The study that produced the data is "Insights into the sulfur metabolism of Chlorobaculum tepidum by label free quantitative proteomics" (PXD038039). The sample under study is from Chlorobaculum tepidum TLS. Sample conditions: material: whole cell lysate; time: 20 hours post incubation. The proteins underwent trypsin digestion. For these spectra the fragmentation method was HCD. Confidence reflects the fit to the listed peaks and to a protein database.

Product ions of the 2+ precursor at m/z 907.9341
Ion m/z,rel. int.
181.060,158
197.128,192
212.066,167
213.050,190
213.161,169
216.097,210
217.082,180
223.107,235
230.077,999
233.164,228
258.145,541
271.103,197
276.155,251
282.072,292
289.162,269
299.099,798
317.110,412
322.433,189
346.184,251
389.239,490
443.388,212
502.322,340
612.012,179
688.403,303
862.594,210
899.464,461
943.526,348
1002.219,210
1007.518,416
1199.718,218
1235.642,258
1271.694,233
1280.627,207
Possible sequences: {"DNSYTNIM(ox)TAWLLEK": "near certain"}
Molecular formula: C80H123N19O27S
Calculated mass: 1813.8557 Da
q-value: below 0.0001
Protein match: Hydrolase, haloacid dehalogenase-like family (CT1315, Q8KCU5)
Fragment assignments: 212.066 b2-H2O, 213.050 b2-NH3, 216.097 internal TN, 230.077 b2, 258.145 y2-H2O, 276.155 y2, 299.099 b3-H2O, 317.110 b3, 389.239 y3, 502.322 y4, 688.403 y5, 943.526 y8-CH4SO, 1007.518 y8, 1271.694 y11-CH4SO